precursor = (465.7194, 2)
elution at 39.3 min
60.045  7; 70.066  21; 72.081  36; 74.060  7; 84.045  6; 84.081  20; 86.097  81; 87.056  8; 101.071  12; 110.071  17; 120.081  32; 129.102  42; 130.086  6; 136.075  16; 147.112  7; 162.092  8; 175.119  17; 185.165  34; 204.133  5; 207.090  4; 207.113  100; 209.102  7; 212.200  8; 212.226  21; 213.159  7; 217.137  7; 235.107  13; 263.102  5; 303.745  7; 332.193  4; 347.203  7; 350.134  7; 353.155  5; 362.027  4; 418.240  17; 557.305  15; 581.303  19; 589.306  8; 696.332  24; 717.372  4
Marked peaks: y1 175.119, y3 347.203, y4 418.240, y5 581.303, y6 696.332, b2 235.107, b3 350.134, a1 60.045, a2 207.113, immonium T 74.060, immonium F 120.081, immonium Y 136.075
Likeliest peptide: SFDYATAR
Confidence in the match: secure, 99%
Modifications: none
Precursor error: -0.1 ppm
Matched intensity: 39%
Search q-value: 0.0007
Peptide ends: one end was not made by the enzyme
Order taken from the database: S1-F2, T6-A7

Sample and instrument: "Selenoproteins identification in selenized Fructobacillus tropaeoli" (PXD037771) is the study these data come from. Material from Fructobacillus tropaeoli was analysed. The study examines how the lactic acid bacterium Fructobacillus tropaeoli CRL 2034 makes selenoproteins. Cells were grown with 0 or 5 ppm selenium, and their cell-free extracts were separated by size-exclusion chromatography with selenium detection by ICP-MS. The main selenium peak was then digested and analysed by shotgun proteomics. The sample: strain: CRL 2034; material: cell-free extract; medium: MRSf; time: 24 h growth; extract: size-exclusion chromatography selenium peak fraction, trypsin digest. The enzyme used for digestion was trypsin. Recorded with HCD fragmentation (instrument: Q Exactive HF).